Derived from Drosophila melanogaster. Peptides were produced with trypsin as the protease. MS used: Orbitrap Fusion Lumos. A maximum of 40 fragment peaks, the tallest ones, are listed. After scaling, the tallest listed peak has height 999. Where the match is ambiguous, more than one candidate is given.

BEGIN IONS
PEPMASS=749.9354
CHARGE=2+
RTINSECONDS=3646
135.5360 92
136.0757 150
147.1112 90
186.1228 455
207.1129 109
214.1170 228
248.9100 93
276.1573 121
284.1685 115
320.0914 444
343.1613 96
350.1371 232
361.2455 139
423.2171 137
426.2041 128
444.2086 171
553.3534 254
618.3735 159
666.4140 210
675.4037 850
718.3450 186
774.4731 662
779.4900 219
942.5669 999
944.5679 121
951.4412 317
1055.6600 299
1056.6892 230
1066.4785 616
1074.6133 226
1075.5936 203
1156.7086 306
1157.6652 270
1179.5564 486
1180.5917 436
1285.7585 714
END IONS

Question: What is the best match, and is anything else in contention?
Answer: NVETLYLLGIVHK
Est. probability: 0.99

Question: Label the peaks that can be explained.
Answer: 136.0757 Y immonium | 147.1112 y1 | 186.1228 a2 | 214.1170 b2 | 284.1685 y2 | 343.1613 b3 | 426.2041 b4-H2O | 444.2086 b4 | 553.3534 y5 | 942.5669 y8 | 1055.6600 y9 | 1156.7086 y10 | 1285.7585 y11

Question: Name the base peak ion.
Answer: m/z 942.5669 is due to y8, that is, the last 8 residues (YLLGIVHK), charge 1+.

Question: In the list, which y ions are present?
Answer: y1, y2, y5, y8, y9, y10 and y11.

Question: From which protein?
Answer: m7GpppX diphosphatase (Dcps, Q9VNH5), residues 192 to 204.

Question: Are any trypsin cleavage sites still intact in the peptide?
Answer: There are none.